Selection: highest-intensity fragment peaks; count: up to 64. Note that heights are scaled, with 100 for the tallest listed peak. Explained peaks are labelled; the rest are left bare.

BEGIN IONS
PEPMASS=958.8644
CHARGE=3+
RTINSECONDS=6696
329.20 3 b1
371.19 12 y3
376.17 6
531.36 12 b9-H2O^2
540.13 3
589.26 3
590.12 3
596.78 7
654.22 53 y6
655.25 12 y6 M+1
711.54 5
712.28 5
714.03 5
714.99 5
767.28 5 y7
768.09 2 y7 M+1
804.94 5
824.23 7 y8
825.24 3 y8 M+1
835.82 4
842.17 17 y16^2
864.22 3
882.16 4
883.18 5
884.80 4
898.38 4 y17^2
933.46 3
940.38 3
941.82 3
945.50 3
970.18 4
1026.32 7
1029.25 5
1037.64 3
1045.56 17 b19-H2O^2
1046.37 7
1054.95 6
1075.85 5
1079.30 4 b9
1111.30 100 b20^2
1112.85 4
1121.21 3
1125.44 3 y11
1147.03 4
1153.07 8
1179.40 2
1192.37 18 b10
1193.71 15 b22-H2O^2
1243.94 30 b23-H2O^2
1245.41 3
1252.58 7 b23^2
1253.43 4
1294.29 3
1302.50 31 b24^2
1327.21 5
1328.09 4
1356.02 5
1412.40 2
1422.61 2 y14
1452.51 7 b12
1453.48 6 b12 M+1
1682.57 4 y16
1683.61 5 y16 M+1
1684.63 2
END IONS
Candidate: [TMT6plex]-VPEPSPATALPYPSLEATGLPSVVPR
Assignment confidence: 0.90
Bonds covered: 10 of 25 | Protein: Vacuolar protein sorting-associated protein 37B (Vps37b, Q8R0J7) | Position in protein: 180-205 | Protein's organism: Mus musculus | Stretches of unproven order: P2-A9, P11-Y12, P13-L15, E16-T18, P21-V23, P25-R26

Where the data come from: Sample organism: Mus musculus. Proteolytic enzyme: trypsin. Note that fragmentation was by CID. Fragments were measured at unit resolution, so match them within 0.5 m/z.